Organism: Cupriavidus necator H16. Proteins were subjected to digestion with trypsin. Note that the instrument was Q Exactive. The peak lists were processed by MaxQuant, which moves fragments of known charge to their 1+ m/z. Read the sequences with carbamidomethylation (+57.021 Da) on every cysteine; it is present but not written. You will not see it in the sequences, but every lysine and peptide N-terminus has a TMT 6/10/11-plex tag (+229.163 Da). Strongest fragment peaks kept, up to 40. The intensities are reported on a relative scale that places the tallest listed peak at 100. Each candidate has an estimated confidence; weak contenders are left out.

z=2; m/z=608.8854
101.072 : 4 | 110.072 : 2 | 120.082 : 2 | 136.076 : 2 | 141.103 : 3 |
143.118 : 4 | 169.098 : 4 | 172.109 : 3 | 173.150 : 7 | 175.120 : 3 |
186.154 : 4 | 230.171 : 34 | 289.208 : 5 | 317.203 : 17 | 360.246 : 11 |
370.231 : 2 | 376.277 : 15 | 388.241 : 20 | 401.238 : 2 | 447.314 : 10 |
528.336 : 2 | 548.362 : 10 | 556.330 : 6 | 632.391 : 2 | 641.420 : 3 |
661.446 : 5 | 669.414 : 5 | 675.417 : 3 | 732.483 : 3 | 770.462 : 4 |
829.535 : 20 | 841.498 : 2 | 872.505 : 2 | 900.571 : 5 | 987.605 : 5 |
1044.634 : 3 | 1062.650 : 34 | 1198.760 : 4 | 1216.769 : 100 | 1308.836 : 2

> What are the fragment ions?
- y1+ +K, 376.277
- y2+ +A, 447.314
- y3+ +T, 548.362
- y4+ +L, 661.446
- y5+ +A, 732.483
- y6+ +P, 829.535
- y7+ +A, 900.571
- b1+ +S, 317.203
- b2+ +A, 388.241
- b4+ +PA, 556.330
- b5+ +L, 669.414
- b6+ +T, 770.462
- b7+ +A, 841.498
- b2-H2O+, 370.231
- a1+, 289.208
- a2+, 360.246
- a4+, 528.336
- a5+, 641.420
- p+, 1216.769
- intact tag, 230.171

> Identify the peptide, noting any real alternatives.
1. SAPALTAK (high)

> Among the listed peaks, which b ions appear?
b1, b2, b4, b5, b6 and b7.

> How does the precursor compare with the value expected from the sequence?
Theory gives m/z 608.8869; the error is then -2.5 ppm.